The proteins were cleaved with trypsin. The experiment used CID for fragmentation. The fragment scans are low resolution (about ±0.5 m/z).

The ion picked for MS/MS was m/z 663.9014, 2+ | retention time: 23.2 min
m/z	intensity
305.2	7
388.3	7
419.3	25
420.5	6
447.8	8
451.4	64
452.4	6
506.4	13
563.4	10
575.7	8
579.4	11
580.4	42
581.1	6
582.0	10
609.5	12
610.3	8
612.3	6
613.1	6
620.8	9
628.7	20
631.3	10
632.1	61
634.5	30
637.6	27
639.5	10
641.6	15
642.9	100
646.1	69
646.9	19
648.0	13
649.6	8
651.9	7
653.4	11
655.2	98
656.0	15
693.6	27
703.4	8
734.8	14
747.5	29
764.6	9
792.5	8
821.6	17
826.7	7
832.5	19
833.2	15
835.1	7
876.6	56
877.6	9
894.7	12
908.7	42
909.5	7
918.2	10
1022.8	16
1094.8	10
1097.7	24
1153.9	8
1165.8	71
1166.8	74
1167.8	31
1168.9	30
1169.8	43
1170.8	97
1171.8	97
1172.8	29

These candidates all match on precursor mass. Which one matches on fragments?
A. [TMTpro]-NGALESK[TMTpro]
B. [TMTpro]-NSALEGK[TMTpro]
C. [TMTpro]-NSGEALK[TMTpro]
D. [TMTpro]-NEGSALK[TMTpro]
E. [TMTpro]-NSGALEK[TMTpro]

E

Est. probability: 0.99
Labelled peaks: 419.3 is b1, 420.5 is b1 iso1, 451.4 is y1, 452.4 is y1 iso1, 506.4 is b2, 563.4 is b3, 580.4 is y2, 634.5 is b4, 655.2 is parent-H2O++, 693.6 is y3, 747.5 is b5, 764.6 is y4, 821.6 is y5, 876.6 is b6, 877.6 is b6 iso1, 908.7 is y6